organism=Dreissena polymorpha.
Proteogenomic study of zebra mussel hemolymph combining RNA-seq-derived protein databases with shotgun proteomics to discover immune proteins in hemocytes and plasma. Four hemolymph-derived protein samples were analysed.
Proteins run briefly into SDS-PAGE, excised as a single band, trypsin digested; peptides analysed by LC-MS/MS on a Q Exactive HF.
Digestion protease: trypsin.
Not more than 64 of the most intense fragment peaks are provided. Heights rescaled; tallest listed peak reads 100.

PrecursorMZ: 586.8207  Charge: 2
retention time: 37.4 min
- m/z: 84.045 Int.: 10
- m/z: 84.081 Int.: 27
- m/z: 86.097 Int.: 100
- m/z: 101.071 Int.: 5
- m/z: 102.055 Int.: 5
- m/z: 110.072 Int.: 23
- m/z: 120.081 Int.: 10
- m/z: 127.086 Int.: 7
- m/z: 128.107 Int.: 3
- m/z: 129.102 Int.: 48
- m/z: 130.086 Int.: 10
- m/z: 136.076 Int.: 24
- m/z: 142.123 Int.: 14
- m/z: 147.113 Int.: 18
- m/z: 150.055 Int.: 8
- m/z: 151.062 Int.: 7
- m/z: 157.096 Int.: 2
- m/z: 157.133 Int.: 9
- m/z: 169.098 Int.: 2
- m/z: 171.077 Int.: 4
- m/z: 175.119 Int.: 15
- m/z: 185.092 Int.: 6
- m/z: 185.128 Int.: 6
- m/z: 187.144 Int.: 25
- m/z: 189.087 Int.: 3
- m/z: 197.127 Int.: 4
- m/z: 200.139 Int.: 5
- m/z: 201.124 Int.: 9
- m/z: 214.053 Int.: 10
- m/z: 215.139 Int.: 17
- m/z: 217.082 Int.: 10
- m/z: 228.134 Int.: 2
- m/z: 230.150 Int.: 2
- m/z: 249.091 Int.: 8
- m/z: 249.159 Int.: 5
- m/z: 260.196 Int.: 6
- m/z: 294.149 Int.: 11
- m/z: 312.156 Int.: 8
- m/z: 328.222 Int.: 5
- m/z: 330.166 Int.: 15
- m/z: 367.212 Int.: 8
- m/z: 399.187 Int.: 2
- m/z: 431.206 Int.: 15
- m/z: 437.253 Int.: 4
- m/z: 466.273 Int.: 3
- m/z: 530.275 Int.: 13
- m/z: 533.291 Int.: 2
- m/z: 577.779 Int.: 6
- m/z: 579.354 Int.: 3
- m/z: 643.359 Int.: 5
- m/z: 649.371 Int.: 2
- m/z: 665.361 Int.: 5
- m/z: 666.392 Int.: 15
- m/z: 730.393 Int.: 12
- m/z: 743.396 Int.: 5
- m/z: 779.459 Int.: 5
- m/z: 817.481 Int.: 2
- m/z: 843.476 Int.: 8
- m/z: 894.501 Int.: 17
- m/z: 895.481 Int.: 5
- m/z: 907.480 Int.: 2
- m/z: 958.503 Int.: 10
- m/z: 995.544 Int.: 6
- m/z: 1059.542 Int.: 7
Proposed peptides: {"ITDLSIVHM(+15.99)K": "firm"}
PTMs: oxidation on M9 | Calculated mass: 1171.6271 Da | Precursor mass error: -0.2 ppm | From protein: VWFA domain-containing protein (DPMN_143807, A0A9D4JKC9) | Residues: 735-744 | Protein's organism: Dreissena polymorpha | Neutral mass: 1171.627 Da | Order taken from the database: none
What each peak is: 84.081 is K-NH3 immonium, 86.097 is L/I immonium, 110.072 is H immonium, 129.102 is y1-H2O, 130.086 is y1-NH3, 147.113 is y1, 187.144 is a2, 189.087 is internal TD-CO, 197.127 is b2-H2O, 201.124 is internal LS, 215.139 is b2, 217.082 is internal TD, 230.150 is y2-CH4SO, 294.149 is y2, 312.156 is b3-H2O, 330.166 is b3, 431.206 is y3, 437.253 is internal SIVH, 530.275 is b5, 643.359 is b6, 666.392 is y6-CH4SO, 730.393 is y6, 843.476 is y7, 894.501 is y8-CH4SO, 958.503 is y8, 1059.542 is y9